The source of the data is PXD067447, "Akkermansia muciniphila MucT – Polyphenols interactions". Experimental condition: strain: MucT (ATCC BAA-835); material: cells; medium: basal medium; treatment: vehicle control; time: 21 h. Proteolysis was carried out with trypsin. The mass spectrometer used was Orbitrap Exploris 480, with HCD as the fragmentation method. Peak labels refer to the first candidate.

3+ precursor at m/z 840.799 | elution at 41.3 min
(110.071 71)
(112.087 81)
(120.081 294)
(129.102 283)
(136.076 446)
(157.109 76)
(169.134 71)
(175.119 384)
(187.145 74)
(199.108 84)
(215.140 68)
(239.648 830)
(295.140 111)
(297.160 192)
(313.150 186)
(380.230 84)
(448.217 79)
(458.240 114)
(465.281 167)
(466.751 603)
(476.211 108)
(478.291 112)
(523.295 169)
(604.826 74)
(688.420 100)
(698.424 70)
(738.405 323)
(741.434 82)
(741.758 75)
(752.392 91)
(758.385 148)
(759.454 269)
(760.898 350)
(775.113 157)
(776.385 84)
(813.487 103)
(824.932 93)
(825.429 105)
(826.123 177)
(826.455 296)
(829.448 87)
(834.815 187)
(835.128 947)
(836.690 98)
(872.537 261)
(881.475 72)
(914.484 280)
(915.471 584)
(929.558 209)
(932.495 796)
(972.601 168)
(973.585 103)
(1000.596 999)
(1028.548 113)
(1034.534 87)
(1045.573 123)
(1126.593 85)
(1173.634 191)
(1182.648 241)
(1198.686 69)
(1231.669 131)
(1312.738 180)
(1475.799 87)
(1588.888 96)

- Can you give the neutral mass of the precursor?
  2519.375 Da; that is (m/z − 1.00728) times 3.

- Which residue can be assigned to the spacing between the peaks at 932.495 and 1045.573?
  For a gap of 113.078, the match is leucine or isoleucine (L/I), with residue mass 113.084.

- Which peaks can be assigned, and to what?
  175.119	y1 +R
478.291	y3 +FR
239.648	y3²⁺
297.160	y4²⁺ +D
932.495	y7 +PLE
466.751	y7²⁺
1045.573	y8 +L
523.295	y8²⁺
604.826	y9²⁺ +Y
760.898	y12²⁺ +PTN
824.932	y14²⁺ +GA
881.475	y15²⁺ +I
1182.648	y21²⁺
688.420	b6
759.454	b7 +A
380.230	b7²⁺
872.537	b8 +I
929.558	b9 +G
465.281	b9²⁺
1000.596	b10 +A
1198.686	b12 +PT
1312.738	b13 +N
1475.799	b14 +Y
738.405	b14²⁺
1588.888	b15 +L
1173.634	b21²⁺
157.109	y1-H2O
914.484	y7-H2O
915.471	y7-NH3
458.240	y7-NH3²⁺
1028.548	y8-NH3
752.392	y12-NH3²⁺
741.434	b7-H2O
972.601	a10
835.128	p-NH3³⁺
187.145	int TL-CO
199.108	int PT
215.140	int TL
295.140	int PTN-H2O
313.150	int PTN
476.211	int PTNY
758.385	int PLEDFR
112.087	imm(R-NH3)
120.081	imm(F)
136.076	imm(Y)
825.429	y14²⁺ iso1

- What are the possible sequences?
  {"RLGFTLAIGAPTNYLPLEDFRR": "secure, 99%"}

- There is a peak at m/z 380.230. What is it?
  Ion: b7²⁺. m/z: 380.230. Corresponds to the first 7 residues (RLGFTLA), charge 2+.

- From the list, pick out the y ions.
  y1, y3, y4, y7, y8, y9, y12, y14, y15 and y21.

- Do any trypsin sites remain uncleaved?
  2 in total, after R1 and R21.